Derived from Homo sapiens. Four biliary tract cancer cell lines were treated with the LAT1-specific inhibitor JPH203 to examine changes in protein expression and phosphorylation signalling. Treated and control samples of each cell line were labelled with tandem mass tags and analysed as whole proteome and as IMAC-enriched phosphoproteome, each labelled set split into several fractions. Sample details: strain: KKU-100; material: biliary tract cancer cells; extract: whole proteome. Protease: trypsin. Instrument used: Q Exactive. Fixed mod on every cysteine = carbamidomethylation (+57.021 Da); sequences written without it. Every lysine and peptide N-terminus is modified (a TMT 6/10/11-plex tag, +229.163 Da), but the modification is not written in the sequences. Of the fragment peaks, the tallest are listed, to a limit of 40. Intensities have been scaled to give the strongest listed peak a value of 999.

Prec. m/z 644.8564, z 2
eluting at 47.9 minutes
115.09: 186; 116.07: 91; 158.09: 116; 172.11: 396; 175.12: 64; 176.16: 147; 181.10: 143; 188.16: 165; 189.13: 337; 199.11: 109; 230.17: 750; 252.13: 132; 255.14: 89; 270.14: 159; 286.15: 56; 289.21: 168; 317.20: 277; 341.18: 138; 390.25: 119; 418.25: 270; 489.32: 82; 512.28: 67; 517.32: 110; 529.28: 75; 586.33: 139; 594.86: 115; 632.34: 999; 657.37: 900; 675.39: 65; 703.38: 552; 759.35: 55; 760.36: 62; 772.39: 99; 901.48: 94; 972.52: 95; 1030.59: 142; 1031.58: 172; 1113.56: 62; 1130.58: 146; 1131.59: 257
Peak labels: y1 (189.13), y6 (586.33), y7 (657.37), y8 (772.39), b1 (317.20), b2 (418.25), b3 (517.32), b4 (632.34), b5 (703.38), b7 (901.48), b8 (972.52), y1-17 (172.11), a1 (289.21), a2 (390.25), a3 (489.32), a5 (675.39), int(PT-18) (181.10), int(PT) (199.11), int(APT-18) (252.13), int(APT) (270.14), int(APTA) (341.18), cleaved tag (230.17)
Call: STVDAPTAAGR[+14.0157]
Confidence: low, 50%